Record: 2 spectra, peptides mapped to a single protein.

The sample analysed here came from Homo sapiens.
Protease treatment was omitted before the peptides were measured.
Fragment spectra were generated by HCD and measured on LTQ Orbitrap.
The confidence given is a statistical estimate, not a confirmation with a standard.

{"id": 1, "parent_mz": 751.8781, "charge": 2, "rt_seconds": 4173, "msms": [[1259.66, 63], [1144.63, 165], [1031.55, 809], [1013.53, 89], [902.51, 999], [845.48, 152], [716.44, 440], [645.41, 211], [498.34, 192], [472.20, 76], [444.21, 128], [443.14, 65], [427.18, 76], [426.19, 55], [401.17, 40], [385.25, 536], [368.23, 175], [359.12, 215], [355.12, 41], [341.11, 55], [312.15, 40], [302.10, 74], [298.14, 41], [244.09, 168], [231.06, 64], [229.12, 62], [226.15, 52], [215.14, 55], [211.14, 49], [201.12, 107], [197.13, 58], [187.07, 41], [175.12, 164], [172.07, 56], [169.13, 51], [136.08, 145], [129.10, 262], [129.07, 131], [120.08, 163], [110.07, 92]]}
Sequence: GADDLEGEAFLPLR
Probability correct: 99%
Other contenders: none close
Ions assigned:
175.12: y1
385.25: y3
498.34: y4
645.41: y5
716.44: y6
845.48: y7
902.51: y8
1031.55: y9
1144.63: y10
1259.66: y11
129.07: b2
244.09: b3
359.12: b4
472.20: b5
368.23: y3-NH3
1013.53: y9-H2O
341.11: b4-H2O
444.21: a5
187.07: internal-AD
201.12: internal-DL-CO
211.14: internal-LP
229.12: internal-DL
231.06: internal-DD
302.10: internal-ADD
120.08: Imm-F

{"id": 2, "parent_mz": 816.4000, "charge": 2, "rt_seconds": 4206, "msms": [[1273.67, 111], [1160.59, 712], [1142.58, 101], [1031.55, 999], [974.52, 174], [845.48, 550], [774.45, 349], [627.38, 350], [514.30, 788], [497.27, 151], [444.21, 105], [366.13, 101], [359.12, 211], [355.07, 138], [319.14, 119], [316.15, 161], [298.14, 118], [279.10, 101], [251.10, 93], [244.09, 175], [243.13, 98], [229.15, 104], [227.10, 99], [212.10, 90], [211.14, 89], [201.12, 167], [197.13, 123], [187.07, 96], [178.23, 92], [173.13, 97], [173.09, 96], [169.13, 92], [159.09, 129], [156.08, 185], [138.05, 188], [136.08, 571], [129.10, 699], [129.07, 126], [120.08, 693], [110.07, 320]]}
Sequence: GADDLEGEAFLPLRE
Probability correct: 99%
Other contenders: none close
Ions assigned:
514.30: y4
627.38: y5
774.45: y6
845.48: y7
974.52: y8
1031.55: y9
1160.59: y10
1273.67: y11
129.07: b2
244.09: b3
359.12: b4
497.27: y4-NH3
1142.58: y10-H2O
187.07: internal-AD
211.14: internal-LP
243.13: internal-LE
120.08: Imm-F

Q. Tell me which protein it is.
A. Protein unc-13 homolog D (UNC13D, Q70J99).

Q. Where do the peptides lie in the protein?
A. GADDLEGEAFLPLR (1010-1023), GADDLEGEAFLPLRE (1010-1024).

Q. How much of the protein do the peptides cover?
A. They account for 15 of the protein's 1090 residues (1%).